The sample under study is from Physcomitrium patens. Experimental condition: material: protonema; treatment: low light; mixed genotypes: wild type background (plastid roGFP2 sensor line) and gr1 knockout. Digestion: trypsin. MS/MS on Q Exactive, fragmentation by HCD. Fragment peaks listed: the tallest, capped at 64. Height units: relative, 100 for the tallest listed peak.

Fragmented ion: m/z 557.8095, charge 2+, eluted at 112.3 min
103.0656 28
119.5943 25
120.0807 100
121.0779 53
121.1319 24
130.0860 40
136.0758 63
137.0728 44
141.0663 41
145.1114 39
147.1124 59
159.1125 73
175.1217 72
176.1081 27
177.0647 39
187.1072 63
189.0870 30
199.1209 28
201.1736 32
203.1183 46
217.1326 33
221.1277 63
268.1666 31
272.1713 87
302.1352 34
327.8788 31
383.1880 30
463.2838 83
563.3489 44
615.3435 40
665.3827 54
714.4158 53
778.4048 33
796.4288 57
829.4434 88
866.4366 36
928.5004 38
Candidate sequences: {"VSVDVTLEPR": "firm, 99%"}
Molecular formula: C48H83N13O17; Precursor error: +1.3 ppm; Matched intensity: 35%; Organism: Physcomitrium patens; Order not fixed by the main ion series: V1-S2, D4-V5, T6-L7
Assignments:
mz,ion
829.44,y7
272.17,y2
159.11,a2
175.12,y1
187.11,b2
714.42,b7
615.34,y5
928.50,y8
302.14,int(SVD)
268.17,b3-H2O
383.19,b4-H2O